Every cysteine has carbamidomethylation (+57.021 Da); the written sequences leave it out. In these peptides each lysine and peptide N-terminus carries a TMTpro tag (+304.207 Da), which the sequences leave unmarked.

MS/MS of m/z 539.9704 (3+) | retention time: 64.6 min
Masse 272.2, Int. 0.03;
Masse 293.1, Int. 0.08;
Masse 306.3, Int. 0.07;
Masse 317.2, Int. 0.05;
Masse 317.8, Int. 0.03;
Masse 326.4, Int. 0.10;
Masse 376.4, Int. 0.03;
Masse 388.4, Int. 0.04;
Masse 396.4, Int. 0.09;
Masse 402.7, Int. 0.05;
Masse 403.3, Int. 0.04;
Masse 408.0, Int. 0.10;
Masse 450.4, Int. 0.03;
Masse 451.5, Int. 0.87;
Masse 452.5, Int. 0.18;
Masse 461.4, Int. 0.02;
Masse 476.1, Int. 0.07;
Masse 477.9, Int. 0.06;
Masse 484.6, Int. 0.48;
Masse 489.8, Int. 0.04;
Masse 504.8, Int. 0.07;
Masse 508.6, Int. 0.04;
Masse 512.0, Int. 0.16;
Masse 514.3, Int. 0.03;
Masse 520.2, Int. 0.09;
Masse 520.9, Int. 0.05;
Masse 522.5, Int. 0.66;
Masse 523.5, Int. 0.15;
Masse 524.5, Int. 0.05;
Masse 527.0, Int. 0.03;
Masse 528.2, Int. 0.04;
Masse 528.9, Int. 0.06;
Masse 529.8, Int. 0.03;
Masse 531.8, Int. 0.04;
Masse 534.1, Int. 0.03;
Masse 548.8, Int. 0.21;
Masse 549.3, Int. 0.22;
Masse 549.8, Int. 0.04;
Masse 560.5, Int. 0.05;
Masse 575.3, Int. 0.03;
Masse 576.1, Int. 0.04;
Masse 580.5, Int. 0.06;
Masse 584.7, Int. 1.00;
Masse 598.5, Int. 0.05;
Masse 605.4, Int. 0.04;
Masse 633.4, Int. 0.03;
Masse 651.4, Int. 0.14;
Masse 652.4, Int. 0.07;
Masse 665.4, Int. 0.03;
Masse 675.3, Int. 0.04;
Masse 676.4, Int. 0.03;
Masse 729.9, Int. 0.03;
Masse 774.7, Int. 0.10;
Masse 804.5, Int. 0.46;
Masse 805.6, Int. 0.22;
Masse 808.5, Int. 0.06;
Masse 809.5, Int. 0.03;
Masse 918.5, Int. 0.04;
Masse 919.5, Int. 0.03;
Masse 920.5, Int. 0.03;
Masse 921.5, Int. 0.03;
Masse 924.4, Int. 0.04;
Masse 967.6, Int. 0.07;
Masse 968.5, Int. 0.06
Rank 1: ALADEYEAK
Confidence in the match: 99%
Modifications: only the fixed ones
Elemental formula: C60[13C]14H118N12[15N]4O23
Calculated monoisotopic mass: 1616.8907 Da
Mass error: -0.8 ppm
Intensity explained: 66%
Neutral mass: 1616.889 Da
Order not shown by the fragments: L2-A3, D4-E5
Labelled peaks: 584.7 -> b(8)++, 451.5 -> y(1), 522.5 -> y(2), 484.6 -> b(6)++, 804.5 -> b(5), 805.6 -> b(5) isotope, 548.8 -> b(7)++, 452.5 -> y(1) isotope, 523.5 -> y(2) isotope, 651.4 -> y(3), 408.0 -> y(4)++, 326.4 -> y(3)++, 967.6 -> b(6), 652.4 -> y(3) isotope, 560.5 -> b(3), 376.4 -> b(1), 461.4 -> a(2)

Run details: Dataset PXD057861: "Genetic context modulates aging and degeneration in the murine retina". Biological source: Mus musculus. Sample details: material: retina; mixed conditions: nine mouse strains at 4, 12 and 18 months, both sexes, plus pooled carrier channel. Digestion: trypsin. The instrument in this experiment was Orbitrap Eclipse; ions were fragmented by CID. Fragment m/z values are accurate only to about 0.5.